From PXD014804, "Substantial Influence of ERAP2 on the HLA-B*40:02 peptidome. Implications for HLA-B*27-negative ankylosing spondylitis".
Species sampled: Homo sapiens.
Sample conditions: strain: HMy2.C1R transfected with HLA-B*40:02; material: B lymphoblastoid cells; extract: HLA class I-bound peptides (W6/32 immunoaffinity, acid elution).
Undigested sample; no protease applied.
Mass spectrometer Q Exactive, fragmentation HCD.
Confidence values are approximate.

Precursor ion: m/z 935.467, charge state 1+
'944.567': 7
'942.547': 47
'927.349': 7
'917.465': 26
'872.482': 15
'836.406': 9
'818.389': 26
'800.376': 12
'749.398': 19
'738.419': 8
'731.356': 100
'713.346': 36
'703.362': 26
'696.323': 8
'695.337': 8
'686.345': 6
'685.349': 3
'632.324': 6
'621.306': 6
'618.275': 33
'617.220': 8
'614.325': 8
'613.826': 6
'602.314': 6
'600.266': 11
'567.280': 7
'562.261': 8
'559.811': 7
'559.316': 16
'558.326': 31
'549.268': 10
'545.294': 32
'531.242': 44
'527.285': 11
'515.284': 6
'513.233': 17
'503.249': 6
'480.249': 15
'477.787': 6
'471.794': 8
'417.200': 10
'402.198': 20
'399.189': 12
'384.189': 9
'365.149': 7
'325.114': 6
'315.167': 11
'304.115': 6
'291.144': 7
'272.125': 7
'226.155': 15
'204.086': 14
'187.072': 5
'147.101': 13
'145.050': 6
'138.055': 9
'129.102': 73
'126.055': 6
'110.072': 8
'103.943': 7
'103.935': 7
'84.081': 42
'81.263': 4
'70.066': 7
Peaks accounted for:
| m/z | ion |
|---|---|
| 621.31 | y6+ |
| 749.40 | y7+ +K |
| 187.07 | b2+ +GE |
| 315.17 | b3+ +K |
| 402.20 | b4+ +S |
| 531.24 | b5+ +E |
| 618.28 | b6+ +S |
| 731.36 | b7+ +I |
| 818.39 | b8+ +S |
| 384.19 | b4-H2O+ |
| 513.23 | b5-H2O+ |
| 600.27 | b6-H2O+ |
| 713.35 | b7-H2O+ |
| 800.38 | b8-H2O+ |
| 503.25 | a5+ |
| 703.36 | a7+ |
| 917.47 | prec-H2O+ |
| 304.12 | internal SES |
| 417.20 | internal SESI |
| 84.08 | immonium K-NH3 |
Top candidate: GEKSESISV [high]
Modifications: none
Chemical formula: C38H66N10O17
Bond coverage: 7 of 8
Protein's organism: Homo sapiens
Neutral mass: 934.460 Da
Order not fixed by the main ion series: G1-E2